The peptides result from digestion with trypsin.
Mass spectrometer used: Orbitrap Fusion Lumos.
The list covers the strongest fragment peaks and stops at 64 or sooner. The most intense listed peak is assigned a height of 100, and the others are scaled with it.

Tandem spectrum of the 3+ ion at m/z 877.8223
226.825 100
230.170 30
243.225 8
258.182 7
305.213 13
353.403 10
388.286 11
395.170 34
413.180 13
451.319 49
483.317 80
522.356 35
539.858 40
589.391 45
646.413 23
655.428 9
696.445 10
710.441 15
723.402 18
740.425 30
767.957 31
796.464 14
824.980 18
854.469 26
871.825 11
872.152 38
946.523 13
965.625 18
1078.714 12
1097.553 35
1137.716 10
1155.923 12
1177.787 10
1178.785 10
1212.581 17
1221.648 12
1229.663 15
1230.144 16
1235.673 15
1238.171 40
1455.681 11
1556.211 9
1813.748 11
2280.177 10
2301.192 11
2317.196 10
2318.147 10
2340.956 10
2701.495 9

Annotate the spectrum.
y1 = 451.319, y2 = 522.356, y3 = 740.425, y4 = 854.469, y7 = 1097.553, y8 = 1212.581, b3 = 965.625, b3 2+ = 483.317, b4 = 1078.714, b4 2+ = 539.858, b5 = 1177.787, b5 2+ = 589.391, b6 2+ = 646.413, b7 2+ = 710.441, b8 2+ = 767.957, b9 2+ = 796.464, b10 2+ = 824.980, b12 2+ = 946.523, y3-NH3 = 723.402, precursor-H2O 3+ = 871.825, precursor-NH3 3+ = 872.152, whole tag = 305.213, b5 isotope = 1178.785

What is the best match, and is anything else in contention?
[+304.2071]-LK[+304.2071]DLVNQDGGENW[+31.9898]AK[+304.2071]
Certainty: high, 90%

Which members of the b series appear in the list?
b3, b4, b5, b6, b7, b8, b9, b10 and b12.

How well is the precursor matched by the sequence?
Theoretical m/z = 877.8235, thus error = -1.3 ppm.

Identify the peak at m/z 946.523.
Peak at m/z 946.523, assigned b12 2+: the first 12 residues (LKDLVNQDGGEN), charge 2+.